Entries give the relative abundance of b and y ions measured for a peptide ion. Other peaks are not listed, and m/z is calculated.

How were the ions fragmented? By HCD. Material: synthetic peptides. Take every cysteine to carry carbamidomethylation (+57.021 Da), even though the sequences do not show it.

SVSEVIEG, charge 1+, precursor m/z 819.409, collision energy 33
187.108	60	b2
205.082	11	y2
274.140	23	b3
318.166	9	y3
403.182	100	b4
502.251	52	b5
615.335	4	b6

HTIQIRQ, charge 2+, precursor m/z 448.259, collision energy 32
147.076	7	y1
239.114	36	b2
303.178	5	y2
375.224	29	b6(2+)
416.262	7	y3
480.257	5	b4
544.320	21	y4
657.404	66	y5
758.452	100	y6

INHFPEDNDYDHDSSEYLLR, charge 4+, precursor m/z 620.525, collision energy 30
175.119	37	y1
201.147	4	y3(2+)
228.134	6	b2
288.203	68	y2
305.161	6	b5(2+)
365.193	68	b3
369.682	14	b6(2+)
401.287	82	y3
512.262	81	b4
560.275	50	y9(2+)
564.350	100	y4
617.789	23	y10(2+)
656.613	9	y16(3+)
693.393	16	y5
699.320	54	y11(2+)
738.357	6	b6
756.834	54	y12(2+)
780.425	18	y6
789.337	18	y19(3+)
813.855	48	y13(2+)
853.384	15	b7
867.457	34	y7
871.369	49	y14(2+)
935.890	17	y15(2+)
958.372	15	b16(2+)
982.484	45	y8
984.416	30	y16(2+)
1057.951	9	y17(2+)
1119.543	18	y9
1234.570	8	y10